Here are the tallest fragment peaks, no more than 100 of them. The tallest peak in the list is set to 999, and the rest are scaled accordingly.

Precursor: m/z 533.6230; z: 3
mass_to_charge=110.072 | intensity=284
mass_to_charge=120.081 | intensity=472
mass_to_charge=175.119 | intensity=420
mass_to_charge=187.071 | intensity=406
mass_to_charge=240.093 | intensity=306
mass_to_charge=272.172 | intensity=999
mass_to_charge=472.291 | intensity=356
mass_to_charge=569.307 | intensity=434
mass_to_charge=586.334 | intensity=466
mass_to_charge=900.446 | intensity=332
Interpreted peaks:
272.172,y2
120.081,imm F
586.334,y5
569.307,y5-NH3
175.119,y1
187.071,int AD
472.291,y4
900.446,b9
What it could be:
- VPFADALGELNTVPR (0.90)
PTMs: none
Explained intensity: 87%
Backbone bonds with an ion: 5 of 14
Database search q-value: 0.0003
From protein: 6-phosphofructokinase (NMQ05_10515, A0ACD4B289)
Protein positions: 317-331
Neutral mass: 1597.847 Da
Residues the ladder does not order: V1-E9, T12-V13

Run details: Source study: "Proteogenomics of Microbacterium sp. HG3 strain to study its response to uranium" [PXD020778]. Sample source (organism): Microbacterium sp. Digestion: trypsin. MS instrument: Q Exactive HF.